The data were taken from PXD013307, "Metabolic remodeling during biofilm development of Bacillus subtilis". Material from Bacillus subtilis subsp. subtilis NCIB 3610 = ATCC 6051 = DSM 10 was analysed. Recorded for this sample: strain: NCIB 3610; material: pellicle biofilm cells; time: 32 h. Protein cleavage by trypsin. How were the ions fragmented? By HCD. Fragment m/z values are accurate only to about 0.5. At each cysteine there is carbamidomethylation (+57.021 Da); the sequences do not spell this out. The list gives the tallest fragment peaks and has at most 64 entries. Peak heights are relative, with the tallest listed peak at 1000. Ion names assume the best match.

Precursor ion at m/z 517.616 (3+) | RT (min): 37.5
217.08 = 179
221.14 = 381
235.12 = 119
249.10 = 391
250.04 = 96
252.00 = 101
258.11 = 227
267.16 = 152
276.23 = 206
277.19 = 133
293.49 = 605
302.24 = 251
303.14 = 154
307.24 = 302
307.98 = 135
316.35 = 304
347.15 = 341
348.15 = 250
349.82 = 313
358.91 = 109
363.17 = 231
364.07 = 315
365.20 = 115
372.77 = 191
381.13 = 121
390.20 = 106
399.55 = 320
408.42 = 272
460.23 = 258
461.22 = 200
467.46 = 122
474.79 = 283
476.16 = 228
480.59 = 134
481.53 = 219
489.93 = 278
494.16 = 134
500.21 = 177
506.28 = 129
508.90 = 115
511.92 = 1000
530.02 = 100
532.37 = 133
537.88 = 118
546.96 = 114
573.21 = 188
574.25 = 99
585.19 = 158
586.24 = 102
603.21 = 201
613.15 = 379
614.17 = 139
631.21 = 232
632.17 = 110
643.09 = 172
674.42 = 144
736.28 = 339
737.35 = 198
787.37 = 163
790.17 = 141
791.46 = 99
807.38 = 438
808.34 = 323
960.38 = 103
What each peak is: parent-18(3+) at 511.92; y7 at 807.38; b6(3+) or b2-18 at 249.10; y3 at 347.15; y6 at 736.28; b5(2+) at 316.35; b8(2+) at 489.93; b7(2+) at 408.42; y4 at 460.23; b5 at 631.21; b4-18 at 476.16; y2-18 at 258.11; y2 at 276.23; a5 or b10(2+) at 603.21; y6+i at 737.35; b6(2+) at 372.77; y5 at 573.21; y11(2+) at 643.09; b4 at 494.16; b3 at 381.13; b5+i at 632.17; b8-18 at 960.38
Ranked matches:
1. EHNLHIAYLLAEK (very strong, 99%)
Modified residues: none
Elemental formula: C71H111N19O20
Explained intensity: 43%
Bond coverage: 10 of 12
Observed mass: 1549.826 Da